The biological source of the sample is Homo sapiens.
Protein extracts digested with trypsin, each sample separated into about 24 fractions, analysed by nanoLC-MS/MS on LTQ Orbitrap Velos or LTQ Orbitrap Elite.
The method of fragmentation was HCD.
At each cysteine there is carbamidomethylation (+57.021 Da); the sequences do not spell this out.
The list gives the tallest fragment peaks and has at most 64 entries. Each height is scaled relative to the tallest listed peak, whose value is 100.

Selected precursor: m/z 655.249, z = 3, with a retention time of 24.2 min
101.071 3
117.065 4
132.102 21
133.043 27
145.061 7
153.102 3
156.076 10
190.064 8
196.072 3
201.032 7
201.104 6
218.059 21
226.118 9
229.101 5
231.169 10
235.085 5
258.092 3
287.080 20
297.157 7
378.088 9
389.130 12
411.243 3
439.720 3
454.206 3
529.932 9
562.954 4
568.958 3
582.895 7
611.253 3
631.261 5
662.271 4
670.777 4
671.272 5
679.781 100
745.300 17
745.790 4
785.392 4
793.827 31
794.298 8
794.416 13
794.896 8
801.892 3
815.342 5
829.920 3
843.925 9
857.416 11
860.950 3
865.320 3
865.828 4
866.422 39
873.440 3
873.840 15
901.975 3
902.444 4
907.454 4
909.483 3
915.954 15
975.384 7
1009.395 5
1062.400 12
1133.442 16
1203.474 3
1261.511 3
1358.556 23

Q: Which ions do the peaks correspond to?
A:
101.071 imm. Q
133.043 imm. C(cam)
156.076 y1
190.064 a2
201.104 int. PM-CO
218.059 b2
226.118 int. PQ
229.101 int. PM
297.157 int. PQA
378.088 b3
389.130 int. CPM
411.243 y3
582.895 y14^3
631.261 y10^2
670.777 y11-H2O^2
671.272 y11-NH3^2
679.781 y11^2
745.300 y12^2
793.827 y13^2
815.342 y6
865.320 y14-NH3^2
865.828 y14-NH3^2 iso1
873.840 y14^2
975.384 y7
1062.400 y8
1133.442 y9
1261.511 y10
1358.556 y11

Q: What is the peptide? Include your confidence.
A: {"GCCPMPQASCCEDRVH": "almost certain"}